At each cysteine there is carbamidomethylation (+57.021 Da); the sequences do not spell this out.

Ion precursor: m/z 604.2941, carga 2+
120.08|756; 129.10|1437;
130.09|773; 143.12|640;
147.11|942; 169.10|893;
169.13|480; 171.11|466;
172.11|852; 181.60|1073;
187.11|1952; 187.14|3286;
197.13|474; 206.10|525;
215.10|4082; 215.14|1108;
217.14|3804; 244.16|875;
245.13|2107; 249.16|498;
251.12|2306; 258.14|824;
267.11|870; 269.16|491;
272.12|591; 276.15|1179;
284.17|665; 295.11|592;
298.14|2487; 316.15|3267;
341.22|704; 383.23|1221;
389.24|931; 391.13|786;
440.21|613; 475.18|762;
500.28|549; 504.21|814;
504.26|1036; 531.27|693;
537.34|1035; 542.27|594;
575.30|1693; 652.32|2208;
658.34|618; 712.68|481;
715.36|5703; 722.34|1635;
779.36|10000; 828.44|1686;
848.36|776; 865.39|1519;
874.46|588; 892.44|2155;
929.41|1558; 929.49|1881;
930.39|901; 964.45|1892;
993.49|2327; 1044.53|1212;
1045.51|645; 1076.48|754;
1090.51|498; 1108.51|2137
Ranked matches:
* VDTLGM(+15.99)ADIEK (0.99)
Formula: C50H86N12O20S
Monoisotopic mass: 1206.5802 Da
Mass error: -5.4 ppm
Share of listed intensity explained: 60%
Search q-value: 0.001
Precursor neutral mass: 1206.574 Da
Ions assigned: 147.11 [y1 +K], 276.15 [y2 +E], 389.24 [y3 +I], 504.26 [y4 +D], 575.30 [y5 +A], 722.34 [y6 +M(+15.99)], 779.36 [y7 +G], 892.44 [y8 +L], 993.49 [y9 +T], 1108.51 [y10 +D], 215.10 [b2 +VD], 316.15 [b3 +T], 129.10 [y1-H2O], 130.09 [y1-NH3], 258.14 [y2-H2O], 658.34 [y6-CH4SO], 715.36 [y7-CH4SO], 828.44 [y8-CH4SO], 929.49 [y9-CH4SO], 1090.51 [y10-H2O], 298.14 [b3-H2O], 187.11 [a2], 143.12 [internal LG-CO], 171.11 [internal LG], 187.14 [internal TL-CO], 197.13 [internal TL-H2O], 215.14 [internal TL], 391.13 [internal GM(+15.99)AD]

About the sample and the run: Enzyme used for proteolysis: trypsin. Instrument and fragmentation method: Orbitrap Fusion Lumos, HCD.